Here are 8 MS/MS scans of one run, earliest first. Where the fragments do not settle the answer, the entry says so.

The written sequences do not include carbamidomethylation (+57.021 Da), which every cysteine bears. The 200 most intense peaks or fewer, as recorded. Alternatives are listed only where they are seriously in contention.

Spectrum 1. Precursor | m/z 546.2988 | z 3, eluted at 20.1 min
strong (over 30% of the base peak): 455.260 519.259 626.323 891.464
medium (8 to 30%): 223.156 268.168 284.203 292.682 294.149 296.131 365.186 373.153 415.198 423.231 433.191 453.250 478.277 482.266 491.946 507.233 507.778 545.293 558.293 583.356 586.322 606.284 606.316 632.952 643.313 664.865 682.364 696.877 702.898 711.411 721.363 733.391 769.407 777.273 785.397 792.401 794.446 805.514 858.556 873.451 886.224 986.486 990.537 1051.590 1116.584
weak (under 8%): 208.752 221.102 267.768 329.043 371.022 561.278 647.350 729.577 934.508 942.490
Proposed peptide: VALTHGPTNVKPQM[Oxidation]K
Est. probability: 0.90
Modifications: oxidation on M14 | Intensity explained: 37% | Neutral mass: 1635.875 Da | Residues the ladder does not order: A2-H5, G6-N9, P12-Q13, M14-K15
Matched peaks: 294.149 = y2; 519.259 = y4; 647.350 = y5; 558.293 = y10^2; 769.407 = y14^2; 891.464 = b9; 990.537 = b10; 455.260 = y4-CH4SO; 583.356 = y5-CH4SO; 1051.590 = y10-CH4SO; 873.451 = b9-H2O; 373.153 = int. PQM[Oxidation]; 423.231 = int. ALTH

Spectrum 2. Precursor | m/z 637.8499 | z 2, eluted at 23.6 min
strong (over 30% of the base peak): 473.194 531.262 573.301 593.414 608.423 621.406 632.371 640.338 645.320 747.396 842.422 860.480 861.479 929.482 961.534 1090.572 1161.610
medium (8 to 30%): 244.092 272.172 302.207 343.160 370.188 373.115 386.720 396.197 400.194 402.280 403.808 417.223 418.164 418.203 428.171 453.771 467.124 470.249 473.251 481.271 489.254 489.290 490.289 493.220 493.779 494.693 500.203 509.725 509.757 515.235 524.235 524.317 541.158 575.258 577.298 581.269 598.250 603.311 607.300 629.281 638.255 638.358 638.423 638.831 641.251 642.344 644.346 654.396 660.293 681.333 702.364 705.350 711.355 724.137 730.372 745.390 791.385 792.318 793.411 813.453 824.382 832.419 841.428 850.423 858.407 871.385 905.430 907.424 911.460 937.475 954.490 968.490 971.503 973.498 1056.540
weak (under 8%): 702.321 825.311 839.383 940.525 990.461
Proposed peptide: IAETLDTEVKR
Est. probability: 0.99
Modifications: none | Intensity explained: 22% | Neutral mass: 1273.685 Da | Residues the ladder does not order: T7-E8, V9-R11
Matched peaks: 402.280 = y3; 632.371 = y5; 747.396 = y6; 860.480 = y7; 961.534 = y8; 481.271 = y8^2; 1090.572 = y9; 1161.610 = y10; 730.372 = y6-NH3; 954.490 = b9-H2O

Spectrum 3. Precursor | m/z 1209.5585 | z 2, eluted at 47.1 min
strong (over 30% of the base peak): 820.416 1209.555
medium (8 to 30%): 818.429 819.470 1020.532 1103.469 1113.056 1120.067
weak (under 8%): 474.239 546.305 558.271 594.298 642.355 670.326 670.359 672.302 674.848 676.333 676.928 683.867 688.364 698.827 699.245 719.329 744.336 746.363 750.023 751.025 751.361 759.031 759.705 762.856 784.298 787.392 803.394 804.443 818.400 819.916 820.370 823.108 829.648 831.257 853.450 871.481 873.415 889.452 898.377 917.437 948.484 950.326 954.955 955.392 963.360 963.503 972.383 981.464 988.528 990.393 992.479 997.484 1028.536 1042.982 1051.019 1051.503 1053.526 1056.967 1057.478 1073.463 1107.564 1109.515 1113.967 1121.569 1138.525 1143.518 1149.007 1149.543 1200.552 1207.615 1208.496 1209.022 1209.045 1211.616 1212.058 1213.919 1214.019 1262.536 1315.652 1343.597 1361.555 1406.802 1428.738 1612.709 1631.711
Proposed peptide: GTETEEDDLIGTELQGPSAADAAK
Est. probability: 0.60
Neutral mass: 2417.102 Da
Matched peaks: 787.392 = y9; 1028.536 = y11; 1315.652 = y14; 1428.738 = y15; 990.393 = b9; 1103.469 = b10; 1631.711 = b15; 819.916 = y17-H2O^2; 820.416 = y17-NH3^2; 1057.478 = y21-NH3^2; 972.383 = b9-H2O; 1200.552 = parent-H2O^2; 1209.555 = parent^2

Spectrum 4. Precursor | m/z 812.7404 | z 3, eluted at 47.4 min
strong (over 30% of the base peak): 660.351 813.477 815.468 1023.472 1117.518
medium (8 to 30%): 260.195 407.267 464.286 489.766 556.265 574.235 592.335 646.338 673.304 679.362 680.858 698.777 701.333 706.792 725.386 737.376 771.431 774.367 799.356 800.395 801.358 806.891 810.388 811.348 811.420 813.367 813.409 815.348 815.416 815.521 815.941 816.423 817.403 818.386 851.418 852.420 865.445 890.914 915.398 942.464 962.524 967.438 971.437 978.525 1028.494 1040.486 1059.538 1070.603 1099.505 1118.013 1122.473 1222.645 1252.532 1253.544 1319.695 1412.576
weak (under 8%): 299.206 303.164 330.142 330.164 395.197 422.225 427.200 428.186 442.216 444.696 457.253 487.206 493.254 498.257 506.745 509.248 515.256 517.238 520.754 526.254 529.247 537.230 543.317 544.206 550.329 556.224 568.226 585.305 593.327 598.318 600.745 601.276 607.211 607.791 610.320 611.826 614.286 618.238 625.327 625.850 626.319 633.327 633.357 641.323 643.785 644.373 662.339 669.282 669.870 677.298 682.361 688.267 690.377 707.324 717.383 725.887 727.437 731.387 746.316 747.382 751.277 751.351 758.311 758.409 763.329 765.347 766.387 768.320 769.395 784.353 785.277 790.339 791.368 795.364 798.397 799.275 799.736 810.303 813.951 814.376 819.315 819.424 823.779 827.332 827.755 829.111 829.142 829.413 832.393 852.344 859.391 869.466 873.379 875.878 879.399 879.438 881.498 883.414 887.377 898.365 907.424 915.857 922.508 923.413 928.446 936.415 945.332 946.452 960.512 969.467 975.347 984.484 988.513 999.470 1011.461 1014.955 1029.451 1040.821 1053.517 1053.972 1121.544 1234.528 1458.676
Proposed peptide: LGKPPSSM[Oxidation]ESSPPFIWSGLSSTK
Est. probability: 0.90
Modifications: oxidation on M8 | Intensity explained: 22% | Neutral mass: 2435.199 Da | Residues the ladder does not order: L1-K3, P4-E9, P13-F14, G18-L19, S20-K23
Matched peaks: 422.225 = y4; 592.335 = y6; 679.362 = y7; 865.445 = y8; 978.525 = y9; 489.766 = y9^2; 1222.645 = y11; 611.826 = y11^2; 1319.695 = y12; 660.351 = y12^2; 747.382 = y14^2; 299.206 = b3; 1117.518 = b11; 607.791 = b12^2; 1458.676 = b14; 879.438 = b16^2; 662.339 = y7-NH3; 960.512 = y9-H2O; 506.745 = b10-H2O^2; 1053.517 = b11-CH4SO; 1099.505 = b11-H2O; 942.464 = b18-H2O^2

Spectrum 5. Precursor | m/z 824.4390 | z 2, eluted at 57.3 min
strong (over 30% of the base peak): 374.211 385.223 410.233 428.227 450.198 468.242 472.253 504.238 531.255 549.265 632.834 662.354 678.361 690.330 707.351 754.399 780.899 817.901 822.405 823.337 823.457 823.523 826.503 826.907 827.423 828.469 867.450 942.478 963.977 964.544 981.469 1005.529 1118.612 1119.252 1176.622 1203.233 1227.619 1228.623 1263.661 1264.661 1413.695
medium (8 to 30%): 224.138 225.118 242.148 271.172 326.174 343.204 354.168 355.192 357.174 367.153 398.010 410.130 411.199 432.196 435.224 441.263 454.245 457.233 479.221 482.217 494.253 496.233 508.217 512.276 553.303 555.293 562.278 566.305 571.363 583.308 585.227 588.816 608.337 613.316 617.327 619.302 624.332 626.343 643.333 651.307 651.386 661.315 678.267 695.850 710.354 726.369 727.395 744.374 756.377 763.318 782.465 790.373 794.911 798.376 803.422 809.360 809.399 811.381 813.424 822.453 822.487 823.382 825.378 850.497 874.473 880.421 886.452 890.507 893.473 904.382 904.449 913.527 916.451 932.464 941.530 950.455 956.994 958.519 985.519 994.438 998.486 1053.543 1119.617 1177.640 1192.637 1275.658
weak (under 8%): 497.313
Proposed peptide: VVWSPDGGLLGVAYSK
Est. probability: 0.90
Modifications: none | Intensity explained: 14% | Neutral mass: 1646.863 Da | Residues the ladder does not order: V1-W3, P5-D6, G11-V12, A13-K16
Matched peaks: 468.242 = y4; 624.332 = y6; 850.497 = y8; 964.544 = y10; 1176.622 = y12; 588.816 = y12^2; 1263.661 = y13; 385.223 = b3; 472.253 = b4; 798.376 = b8; 454.245 = b4-H2O; 1264.661 = y13 iso1

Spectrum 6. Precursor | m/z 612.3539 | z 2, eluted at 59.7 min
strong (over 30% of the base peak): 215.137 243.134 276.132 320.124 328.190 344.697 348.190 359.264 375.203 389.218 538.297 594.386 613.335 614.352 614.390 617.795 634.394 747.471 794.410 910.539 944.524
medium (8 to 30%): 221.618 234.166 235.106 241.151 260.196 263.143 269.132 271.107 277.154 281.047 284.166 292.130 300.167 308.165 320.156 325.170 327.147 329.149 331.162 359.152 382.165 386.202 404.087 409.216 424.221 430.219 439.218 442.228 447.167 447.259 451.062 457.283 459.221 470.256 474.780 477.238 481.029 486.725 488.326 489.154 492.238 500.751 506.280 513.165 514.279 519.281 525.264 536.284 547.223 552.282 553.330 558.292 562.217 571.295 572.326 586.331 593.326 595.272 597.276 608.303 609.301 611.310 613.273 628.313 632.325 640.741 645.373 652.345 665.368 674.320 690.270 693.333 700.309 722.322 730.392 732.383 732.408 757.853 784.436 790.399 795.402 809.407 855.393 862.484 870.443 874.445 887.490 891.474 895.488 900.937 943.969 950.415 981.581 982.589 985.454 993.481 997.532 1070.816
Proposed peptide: ELAYIFQVIK
Est. probability: 0.99
Modifications: none | Intensity explained: 16% | Neutral mass: 1222.693 Da | Residues the ladder does not order: E1-L2, F6-Q7, I9-K10
Matched peaks: 260.196 = y2; 359.264 = y3; 634.394 = y5; 747.471 = y6; 910.539 = y7; 981.581 = y8; 243.134 = b2; 477.238 = b4; 447.259 = y7-NH3^2; 459.221 = b4-H2O; 215.137 = a2

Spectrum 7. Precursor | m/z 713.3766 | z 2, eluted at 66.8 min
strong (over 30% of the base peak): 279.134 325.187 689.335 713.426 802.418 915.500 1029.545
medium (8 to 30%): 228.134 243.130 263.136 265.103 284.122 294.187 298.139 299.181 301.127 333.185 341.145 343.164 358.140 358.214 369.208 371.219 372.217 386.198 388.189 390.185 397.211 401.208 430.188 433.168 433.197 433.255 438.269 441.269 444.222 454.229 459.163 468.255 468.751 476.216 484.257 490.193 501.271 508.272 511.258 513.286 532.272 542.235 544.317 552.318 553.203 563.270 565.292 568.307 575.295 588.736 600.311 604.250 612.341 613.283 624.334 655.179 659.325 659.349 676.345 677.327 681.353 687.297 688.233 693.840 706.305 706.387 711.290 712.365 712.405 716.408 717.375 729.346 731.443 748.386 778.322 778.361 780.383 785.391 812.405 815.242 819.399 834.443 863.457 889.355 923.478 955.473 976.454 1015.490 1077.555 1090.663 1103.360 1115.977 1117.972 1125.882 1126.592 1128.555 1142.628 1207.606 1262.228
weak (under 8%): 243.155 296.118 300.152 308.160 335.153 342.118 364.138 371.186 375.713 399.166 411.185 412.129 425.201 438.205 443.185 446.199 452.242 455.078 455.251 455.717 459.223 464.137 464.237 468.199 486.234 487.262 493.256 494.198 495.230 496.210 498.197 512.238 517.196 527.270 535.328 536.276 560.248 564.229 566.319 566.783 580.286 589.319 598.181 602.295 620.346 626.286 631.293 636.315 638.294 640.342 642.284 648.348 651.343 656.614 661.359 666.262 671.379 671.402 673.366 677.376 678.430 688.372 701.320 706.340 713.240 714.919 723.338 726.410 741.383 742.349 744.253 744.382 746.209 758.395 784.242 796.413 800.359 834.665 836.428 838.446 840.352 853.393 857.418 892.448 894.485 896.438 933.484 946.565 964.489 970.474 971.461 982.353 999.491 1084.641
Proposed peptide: ADPLNILNDVWR
Est. probability: 0.99
Modifications: none | Intensity explained: 22% | Neutral mass: 1424.739 Da | Residues the ladder does not order: A1-D2, D9-R12
Matched peaks: 575.295 = y4; 689.335 = y5; 802.418 = y6; 915.500 = y7; 1029.545 = y8; 1142.628 = y9; 620.346 = y10^2; 284.122 = b3; 397.211 = b4; 624.334 = b6; 785.391 = y6-NH3; 834.443 = b8-NH3; 325.187 = int. PLN; 438.269 = int. PLNI

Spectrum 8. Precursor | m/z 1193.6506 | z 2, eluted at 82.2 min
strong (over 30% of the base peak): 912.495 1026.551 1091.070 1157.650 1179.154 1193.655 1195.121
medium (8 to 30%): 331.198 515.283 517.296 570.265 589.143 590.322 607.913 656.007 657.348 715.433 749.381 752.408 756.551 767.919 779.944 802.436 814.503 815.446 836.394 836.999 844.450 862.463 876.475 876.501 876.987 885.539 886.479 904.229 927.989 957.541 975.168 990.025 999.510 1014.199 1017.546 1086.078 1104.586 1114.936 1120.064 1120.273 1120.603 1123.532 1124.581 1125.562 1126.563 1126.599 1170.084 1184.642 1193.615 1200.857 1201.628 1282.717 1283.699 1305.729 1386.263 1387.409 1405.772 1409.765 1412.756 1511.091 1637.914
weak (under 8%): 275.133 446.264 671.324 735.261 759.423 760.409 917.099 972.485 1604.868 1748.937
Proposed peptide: ASITFQTLLESPVLALAWNPSK
Est. probability: 0.90
Modifications: none | Intensity explained: 19% | Neutral mass: 2385.287 Da | Residues the ladder does not order: A1-T7, L9-E10, S11-L14, L16-N19, P20-K22
Matched peaks: 331.198 = y3; 815.446 = y7; 886.479 = y8; 1282.717 = y12; 1637.914 = y15; 749.381 = b7; 862.463 = b8; 1104.586 = b10; 844.450 = b8-H2O; 957.541 = b9-H2O; 1184.642 = parent-H2O^2; 1193.655 = parent^2

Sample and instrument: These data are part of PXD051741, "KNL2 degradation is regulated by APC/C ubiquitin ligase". The sample under study is from Arabidopsis thaliana. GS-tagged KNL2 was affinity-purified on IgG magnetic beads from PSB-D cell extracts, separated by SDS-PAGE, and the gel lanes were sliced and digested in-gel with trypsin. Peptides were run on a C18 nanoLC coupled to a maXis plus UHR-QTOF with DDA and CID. The sample: extract: IgG bead affinity purification, in-gel tryptic digest. Protease for the digest: trypsin. For these measurements the instrument was maXis.